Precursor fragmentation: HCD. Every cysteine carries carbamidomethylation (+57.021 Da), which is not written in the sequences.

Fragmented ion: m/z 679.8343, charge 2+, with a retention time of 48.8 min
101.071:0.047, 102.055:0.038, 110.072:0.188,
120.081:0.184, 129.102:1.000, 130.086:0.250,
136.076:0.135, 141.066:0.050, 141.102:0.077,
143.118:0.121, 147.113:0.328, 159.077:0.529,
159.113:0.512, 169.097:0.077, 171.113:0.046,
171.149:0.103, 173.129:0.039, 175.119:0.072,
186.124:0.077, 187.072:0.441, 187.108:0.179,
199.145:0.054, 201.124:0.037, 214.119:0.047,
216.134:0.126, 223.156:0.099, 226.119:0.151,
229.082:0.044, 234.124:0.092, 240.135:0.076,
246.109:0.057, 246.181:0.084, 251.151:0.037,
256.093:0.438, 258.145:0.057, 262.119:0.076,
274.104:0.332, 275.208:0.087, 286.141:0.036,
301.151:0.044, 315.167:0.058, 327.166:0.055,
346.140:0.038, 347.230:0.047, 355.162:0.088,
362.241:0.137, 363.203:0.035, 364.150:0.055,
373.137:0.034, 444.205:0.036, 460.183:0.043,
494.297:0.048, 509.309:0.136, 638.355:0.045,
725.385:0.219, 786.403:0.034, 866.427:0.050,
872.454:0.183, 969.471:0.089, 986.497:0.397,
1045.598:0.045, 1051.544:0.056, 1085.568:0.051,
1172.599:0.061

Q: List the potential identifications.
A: DASVNFSEFSKK (secure, 99%)

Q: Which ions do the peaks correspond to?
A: E immonium 102.055, F immonium 120.081, y1-H2O 129.102, y1-NH3 130.086, y1 147.113, a2 159.077, internal SV-CO 159.113, internal SV-H2O 169.097, internal VN-CO 186.124, b2 187.072, internal SV 187.108, internal VN 214.119, internal SK 216.134, internal NF-CO 234.124, internal ASV-H2O 240.135, a3 246.109, b3-H2O 256.093, internal ASV 258.145, internal NF 262.119, b3 274.104, y2 275.208, internal SVN 301.151, internal FSE-H2O 346.140, b4-H2O 355.162, y3 362.241, internal FSK 363.203, internal FSE 364.150, y4 509.309, y5 638.355, y6 725.385, y7 872.454, y8-NH3 969.471, y8 986.497, y9 1085.568, y10 1172.599

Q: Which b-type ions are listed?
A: b2 and b3.

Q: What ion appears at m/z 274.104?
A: m/z 274.104 is assigned as b3, that is, the first 3 residues (DAS), charge 1+.